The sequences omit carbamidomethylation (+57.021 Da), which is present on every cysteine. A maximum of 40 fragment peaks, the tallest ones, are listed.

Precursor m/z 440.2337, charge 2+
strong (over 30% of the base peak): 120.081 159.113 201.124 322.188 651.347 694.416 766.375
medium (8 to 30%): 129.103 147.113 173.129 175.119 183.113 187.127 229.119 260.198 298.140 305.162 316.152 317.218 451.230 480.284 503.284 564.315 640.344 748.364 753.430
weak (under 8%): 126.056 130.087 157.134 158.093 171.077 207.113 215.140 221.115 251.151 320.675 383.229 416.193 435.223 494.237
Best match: LDSLEFR, very high, 99%
Mods: none | Chemical formula: C39H62N10O13 | Bond coverage: 6 of 6 | Protein match: DUF4170 domain-containing protein (BruAb2_0209, Q579N2) | Position in protein: 22-28 | Taxon: Brucella abortus | Precursor neutral mass: 878.453 Da
Peak identities: 651.35 y5; 766.38 y6; 120.08 Imm-F; 322.19 y2; 201.12 a2; 229.12 b2; 748.36 y6-H2O; 451.23 y3; 175.12 y1; 564.32 y4; 305.16 y2-NH3; 298.14 b3-H2O; 316.15 b3; 158.09 y1-NH3

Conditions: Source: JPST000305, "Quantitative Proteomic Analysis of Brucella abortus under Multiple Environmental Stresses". The sample was sourced from Brucella abortus. Experimental condition: strain: 104-M; material: cells. The protease here was trypsin. Acquisition was done on Q Exactive.